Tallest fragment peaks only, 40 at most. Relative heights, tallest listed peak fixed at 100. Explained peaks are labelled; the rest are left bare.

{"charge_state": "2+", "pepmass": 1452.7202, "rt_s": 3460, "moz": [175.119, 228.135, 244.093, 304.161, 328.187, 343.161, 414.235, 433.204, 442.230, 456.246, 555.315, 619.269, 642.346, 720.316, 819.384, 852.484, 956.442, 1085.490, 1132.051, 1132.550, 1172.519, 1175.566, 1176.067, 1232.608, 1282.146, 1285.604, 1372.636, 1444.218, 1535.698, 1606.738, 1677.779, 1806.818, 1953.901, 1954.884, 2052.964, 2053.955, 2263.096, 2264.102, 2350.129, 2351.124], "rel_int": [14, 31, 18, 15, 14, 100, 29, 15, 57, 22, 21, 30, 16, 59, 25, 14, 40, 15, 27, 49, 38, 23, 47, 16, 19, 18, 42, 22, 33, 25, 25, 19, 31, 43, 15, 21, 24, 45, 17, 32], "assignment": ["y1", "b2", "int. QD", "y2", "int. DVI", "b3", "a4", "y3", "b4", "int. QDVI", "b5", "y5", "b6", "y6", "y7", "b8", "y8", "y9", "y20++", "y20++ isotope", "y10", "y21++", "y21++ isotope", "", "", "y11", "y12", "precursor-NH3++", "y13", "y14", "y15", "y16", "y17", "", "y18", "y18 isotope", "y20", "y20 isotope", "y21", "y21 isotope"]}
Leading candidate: VQDVISPIVFEAAYSLSEHVTGEEER
Confidence: 99%
Molecular formula: C128H198N32O45
Bonds covered: 22 of 25
Protein: Integrin alpha-9 (ITGA9, Q13797)
Protein positions: 566-591
Measured neutral mass: 2903.426 Da

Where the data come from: The analysed material came from Homo sapiens. Digestion enzyme: trypsin. The spectra were recorded with HCD fragmentation.